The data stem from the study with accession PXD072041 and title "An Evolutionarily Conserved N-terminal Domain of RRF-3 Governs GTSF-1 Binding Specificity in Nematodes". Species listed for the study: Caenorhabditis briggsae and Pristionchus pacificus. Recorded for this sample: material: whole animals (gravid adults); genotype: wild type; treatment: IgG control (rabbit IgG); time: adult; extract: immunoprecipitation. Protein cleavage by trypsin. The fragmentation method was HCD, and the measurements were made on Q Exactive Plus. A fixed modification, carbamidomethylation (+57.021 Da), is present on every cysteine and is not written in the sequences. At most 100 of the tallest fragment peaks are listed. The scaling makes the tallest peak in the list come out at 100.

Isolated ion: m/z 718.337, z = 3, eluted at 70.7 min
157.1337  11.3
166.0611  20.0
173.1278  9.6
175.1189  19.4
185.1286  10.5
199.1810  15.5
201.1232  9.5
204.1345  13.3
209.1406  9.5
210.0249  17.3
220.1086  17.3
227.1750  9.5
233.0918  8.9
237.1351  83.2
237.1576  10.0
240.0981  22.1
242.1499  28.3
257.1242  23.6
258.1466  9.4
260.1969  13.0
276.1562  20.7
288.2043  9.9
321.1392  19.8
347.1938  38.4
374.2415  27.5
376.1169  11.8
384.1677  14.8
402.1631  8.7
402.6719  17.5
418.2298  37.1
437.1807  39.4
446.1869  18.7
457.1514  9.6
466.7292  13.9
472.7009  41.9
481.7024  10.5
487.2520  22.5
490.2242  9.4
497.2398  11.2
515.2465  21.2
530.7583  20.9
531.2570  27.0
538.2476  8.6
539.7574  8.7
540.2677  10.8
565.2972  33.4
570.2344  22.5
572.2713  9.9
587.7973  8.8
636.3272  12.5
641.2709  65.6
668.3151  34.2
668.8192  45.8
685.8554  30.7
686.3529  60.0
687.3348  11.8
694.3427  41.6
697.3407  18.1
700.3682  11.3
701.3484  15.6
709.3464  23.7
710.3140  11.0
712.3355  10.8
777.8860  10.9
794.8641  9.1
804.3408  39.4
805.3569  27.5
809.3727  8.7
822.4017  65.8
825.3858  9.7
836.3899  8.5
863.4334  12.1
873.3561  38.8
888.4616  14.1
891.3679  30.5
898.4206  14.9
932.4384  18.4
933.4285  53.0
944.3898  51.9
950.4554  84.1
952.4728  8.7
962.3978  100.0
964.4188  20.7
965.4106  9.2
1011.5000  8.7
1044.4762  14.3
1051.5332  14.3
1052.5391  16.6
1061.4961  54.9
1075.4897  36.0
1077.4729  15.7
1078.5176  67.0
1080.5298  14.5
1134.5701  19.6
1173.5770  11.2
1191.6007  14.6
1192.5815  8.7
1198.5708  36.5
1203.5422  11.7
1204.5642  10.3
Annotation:
| m/z | ion |
|---|---|
| 157.1337 | internal LA-CO |
| 185.1286 | internal LA |
| 242.1499 | internal LQ |
| 257.1242 | internal QQ |
| 258.1466 | y2-H2O |
| 276.1562 | y2 |
| 321.1392 | b6²⁺ |
| 347.1938 | y3 |
| 402.6719 | b7²⁺ |
| 418.2298 | y4 |
| 437.1807 | b8-H2O²⁺ |
| 446.1869 | b8²⁺ |
| 457.1514 | b4 |
| 466.7292 | y8-H2O²⁺ |
| 472.7009 | b9-H2O²⁺ |
| 481.7024 | b9²⁺ |
| 530.7583 | y9-H2O²⁺ |
| 531.2570 | y9-NH3²⁺ |
| 538.2476 | b10²⁺ |
| 539.7574 | y9²⁺ |
| 565.2972 | y5 |
| 570.2344 | b5 |
| 587.7973 | y10-NH3²⁺ |
| 641.2709 | b6 |
| 694.3427 | y6 |
| 712.3355 | prec-H2O³⁺ |
| 794.8641 | b14²⁺ |
| 804.3408 | b7 |
| 822.4017 | y7 |
| 873.3561 | b8-H2O |
| 891.3679 | b8 |
| 932.4384 | y8-H2O |
| 933.4285 | y8-NH3 |
| 944.3898 | b9-H2O |
| 950.4554 | y8 |
| 962.3978 | b9 |
| 1061.4961 | y9-NH3 |
| 1075.4897 | b10 |
| 1078.5176 | y9 |
| 1173.5770 | y10-H2O |
| 1191.6007 | y10 |
| 1203.5422 | b11 |
Candidate: DHGM(ox)LAYSALQQQEFAAEK
Confidence: 0.99
Next best: none in contention
Modified residues: oxidation on M4
Matched intensity: 56%
Backbone bonds with an ion: 14 of 18
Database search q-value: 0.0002
Protein match: Malate synthase (WBGene00094831, A0A8R1YA72)
Protein positions: 371-389
Protein's organism: Pristionchus pacificus
Precursor neutral mass: 2151.989 Da